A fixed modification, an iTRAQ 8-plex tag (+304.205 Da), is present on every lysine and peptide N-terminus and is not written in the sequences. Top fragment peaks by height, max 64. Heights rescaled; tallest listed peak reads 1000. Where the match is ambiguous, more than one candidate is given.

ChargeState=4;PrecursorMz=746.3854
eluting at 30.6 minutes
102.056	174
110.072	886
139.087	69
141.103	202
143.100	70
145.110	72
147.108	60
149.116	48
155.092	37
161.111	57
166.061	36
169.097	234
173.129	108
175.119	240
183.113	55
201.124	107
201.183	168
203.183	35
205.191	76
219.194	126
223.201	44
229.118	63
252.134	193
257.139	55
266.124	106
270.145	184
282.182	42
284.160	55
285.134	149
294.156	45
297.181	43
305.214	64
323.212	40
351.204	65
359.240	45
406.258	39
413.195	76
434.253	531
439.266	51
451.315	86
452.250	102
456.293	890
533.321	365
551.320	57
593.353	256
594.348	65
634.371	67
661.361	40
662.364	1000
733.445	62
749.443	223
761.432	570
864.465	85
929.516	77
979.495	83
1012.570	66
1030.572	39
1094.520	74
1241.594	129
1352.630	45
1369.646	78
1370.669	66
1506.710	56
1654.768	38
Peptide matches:
1) EVEVPATVTVFHQFDDDGVHPALR, very strong
Mods: only the fixed ones | Chemical formula: C127[13C]7H204N35[15N]O41 | Calculated mass: 2981.5190 Da | Precursor error: -2.2 ppm | Share of listed intensity explained: 83% | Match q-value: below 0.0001
Ions assigned:
102.056	174 = imm. E
110.072	886 = imm. H
139.087	69 = ?
141.103	202 = int(PA-CO)
143.100	70 = ?
145.110	72 = ?
147.108	60 = ?
149.116	48 = ?
155.092	37 = ?
161.111	57 = ?
166.061	36 = ?
169.097	234 = int(PA)
173.129	108 = int(TV-CO)
175.119	240 = y1
183.113	55 = int(TV-H2O)
201.124	107 = int(TV)
201.183	168 = ?
203.183	35 = ?
205.191	76 = ?
219.194	126 = ?
223.201	44 = ?
229.118	63 = int(VE)
252.134	193 = int(PAT-H2O)
257.139	55 = int(FH-CO)
266.124	106 = int(HQ)
270.145	184 = int(PAT)
282.182	42 = int(PAL)
284.160	55 = ?
285.134	149 = int(FH)
294.156	45 = int(GVH)
297.181	43 = y5++
305.214	64 = cleaved tag
323.212	40 = ?
351.204	65 = ?
359.240	45 = y3
406.258	39 = a1
413.195	76 = int(FHQ)
434.253	531 = b1
439.266	51 = y4-NH3
451.315	86 = ?
452.250	102 = ?
456.293	890 = y4
533.321	365 = b2
551.320	57 = ?
593.353	256 = y5
594.348	65 = ?
634.371	67 = a3
661.361	40 = ?
662.364	1000 = b3
733.445	62 = ?
749.443	223 = y7
761.432	570 = b4
864.465	85 = y8
929.516	77 = b6
979.495	83 = y9
1012.570	66 = b7-H2O
1030.572	39 = b7
1094.520	74 = y10
1241.594	129 = y11
1352.630	45 = y12-NH3
1369.646	78 = y12
1370.669	66 = ?
1506.710	56 = y13
1654.768	38 = ?

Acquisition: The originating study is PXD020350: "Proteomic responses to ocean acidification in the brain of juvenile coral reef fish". Organism of origin: Acanthochromis polyacanthus. The sample: material: whole brain; time: juvenile, 5 weeks old; extract: protein, tryptic peptides, SCX fractionated; mixed channels: control and elevated CO2 (short-term, long-term, inter-generational) for sensitive and tolerant parental phenotypes. Protein digestion was performed with trypsin. Acquisition was done on Q Exactive HF.